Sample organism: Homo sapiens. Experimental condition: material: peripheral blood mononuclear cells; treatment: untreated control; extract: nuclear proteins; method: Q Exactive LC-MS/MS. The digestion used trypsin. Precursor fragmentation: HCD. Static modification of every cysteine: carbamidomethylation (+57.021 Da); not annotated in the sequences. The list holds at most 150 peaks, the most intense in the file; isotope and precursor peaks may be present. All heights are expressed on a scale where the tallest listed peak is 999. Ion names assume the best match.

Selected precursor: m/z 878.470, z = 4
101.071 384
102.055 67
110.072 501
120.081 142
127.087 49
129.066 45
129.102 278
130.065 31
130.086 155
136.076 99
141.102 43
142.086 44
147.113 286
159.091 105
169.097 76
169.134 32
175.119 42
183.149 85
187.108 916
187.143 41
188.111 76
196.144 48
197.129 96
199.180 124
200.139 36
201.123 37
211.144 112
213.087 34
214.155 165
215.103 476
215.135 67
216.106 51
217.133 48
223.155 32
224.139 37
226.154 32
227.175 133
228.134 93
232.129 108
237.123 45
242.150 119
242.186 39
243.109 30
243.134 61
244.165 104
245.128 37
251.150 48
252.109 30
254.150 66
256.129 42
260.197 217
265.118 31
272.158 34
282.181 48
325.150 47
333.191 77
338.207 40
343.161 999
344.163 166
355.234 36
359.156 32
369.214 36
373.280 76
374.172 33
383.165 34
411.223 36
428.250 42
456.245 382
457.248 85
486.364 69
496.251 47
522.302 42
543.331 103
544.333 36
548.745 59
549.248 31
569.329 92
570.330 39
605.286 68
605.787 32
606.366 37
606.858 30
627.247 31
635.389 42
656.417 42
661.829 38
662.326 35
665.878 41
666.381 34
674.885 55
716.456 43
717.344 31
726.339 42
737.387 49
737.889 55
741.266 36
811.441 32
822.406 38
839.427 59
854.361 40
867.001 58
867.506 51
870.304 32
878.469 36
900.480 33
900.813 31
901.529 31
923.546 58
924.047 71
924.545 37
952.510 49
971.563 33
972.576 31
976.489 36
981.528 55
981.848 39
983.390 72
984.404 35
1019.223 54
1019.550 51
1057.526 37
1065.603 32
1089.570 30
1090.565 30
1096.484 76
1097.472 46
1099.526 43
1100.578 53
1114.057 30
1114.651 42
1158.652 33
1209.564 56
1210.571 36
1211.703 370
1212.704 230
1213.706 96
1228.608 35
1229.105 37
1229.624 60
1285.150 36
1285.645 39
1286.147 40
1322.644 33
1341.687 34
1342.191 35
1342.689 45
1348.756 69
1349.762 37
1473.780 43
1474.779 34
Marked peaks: 147.113 = y1, 260.197 = y2, 373.280 = y3, 187.143 = y3(2+), 486.364 = y4, 716.456 = y6, 1114.651 = y10, 1211.703 = y11, 1348.756 = y12, 674.885 = y12(2+), 867.001 = y16(2+), 923.546 = y17(2+), 1158.652 = y21(2+), 981.528 = y26(3+), 1019.223 = y27(3+), 215.103 = b2, 343.161 = b3, 456.245 = b4, 569.329 = b5, 129.102 = y1-H2O, 130.086 = y1-NH3, 242.186 = y2-H2O, 665.878 = y12-H2O(2+), 971.563 = y18-NH3(2+), 325.150 = b3-H2O, 187.108 = a2, 428.250 = a4, 878.469 = precursor(4+), 199.180 = int. II-CO, 200.139 = int. VQ-CO, 214.155 = int. QI-CO, 223.155 = int. LH-CO, 227.175 = int. II, 228.134 = int. VQ, 242.150 = int. QI, 243.109 = int. NQ, 243.134 = int. LE, 251.150 = int. LH, 252.109 = int. HN, 254.150 = int. LGT-H2O, 272.158 = int. LGT, 355.234 = int. QII, 383.165 = int. PNGN, 496.251 = int. PNGNI, 101.071 = Q immonium, 102.055 = E immonium, 110.072 = H immonium, 188.111 = a2+i, 216.106 = b2+i, 344.163 = b3+i, 457.248 = b4+i, 570.330 = b5+i, 666.381 = y12-H2O(2+)+i, 867.506 = y16(2+)+i, 924.047 = y17(2+)+i, 924.545 = y17(2+)+2i, 1019.550 = y27(3+)+i, 1212.704 = y11+i, 1213.706 = y11+2i, 1349.762 = y12+i
Candidates, best first:
- DVQIILESCHNQN[Deamidated]ILGTILHPNGNITELLLK (tentative, 40%)
- DVQIILESCHN[Deamidated]QNILGTILHPNGNITELLLK (doubtful, 35%)
- DVQIILESCHNQ[Deamidated]NILGTILHPNGNITELLLK (doubtful, 20%)
Same sequence; the site is what is uncertain.
Protein match: Staphylococcal nuclease domain-containing protein 1 (SND1, Q7KZF4)
Taxon: Homo sapiens
Precursor neutral mass: 3509.851 Da